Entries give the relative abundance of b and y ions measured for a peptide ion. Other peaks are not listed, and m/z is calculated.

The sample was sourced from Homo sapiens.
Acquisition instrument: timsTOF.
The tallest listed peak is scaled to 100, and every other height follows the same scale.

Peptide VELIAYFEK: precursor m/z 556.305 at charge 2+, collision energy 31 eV
342.202 <45> <b3>
423.224 <31> <y3>
586.287 <40> <y4>
657.324 <100> <y5>
770.408 <64> <y6>
883.492 <28> <y7>
1012.535 <30> <y8>

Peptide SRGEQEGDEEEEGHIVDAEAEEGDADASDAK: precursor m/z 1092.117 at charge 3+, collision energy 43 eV
491.246 <94> <y5>
841.848 <100> <b15^2+>
859.354 <44> <b8>
978.401 <44> <y10>
1048.936 <54> <b19^2+>
1143.978 <95> <y22^2+>

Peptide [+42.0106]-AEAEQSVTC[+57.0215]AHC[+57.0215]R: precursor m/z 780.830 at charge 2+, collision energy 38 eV
243.098 <100> <b2>
314.135 <93> <b3>
443.177 <74> <b4>
990.424 <24> <y8>
1247.526 <32> <y10>
1318.563 <53> <y11>

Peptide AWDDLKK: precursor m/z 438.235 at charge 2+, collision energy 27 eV
258.124 <31> <b2>
275.208 <40> <y2>
388.292 <45> <y3>
488.178 <34> <b4>
503.319 <31> <y4>
618.346 <100> <y5>
729.357 <25> <b6>
804.425 <47> <y6>

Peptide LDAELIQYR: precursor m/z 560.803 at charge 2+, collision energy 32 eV
338.182 <100> <y2>
429.198 <86> <b4>
466.241 <69> <y3>
542.282 <80> <b5>
579.325 <84> <y4>
692.409 <99> <y5>
783.425 <49> <b7>
821.452 <56> <y6>
892.489 <80> <y7>
1007.516 <94> <y8>

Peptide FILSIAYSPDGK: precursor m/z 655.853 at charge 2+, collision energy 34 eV
261.160 <72> <b2>
374.244 <50> <b3>
416.214 <100> <y4>
461.276 <29> <b4>
503.246 <68> <y5>
666.309 <22> <y6>
737.346 <20> <y7>
850.430 <65> <y8>
895.492 <60> <b8>
937.463 <41> <y9>
1050.547 <65> <y10>

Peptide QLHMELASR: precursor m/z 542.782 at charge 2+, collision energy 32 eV
446.272 <58> <y4>
575.315 <100> <y5>
639.292 <62> <b5>
706.355 <77> <y6>
843.414 <64> <y7>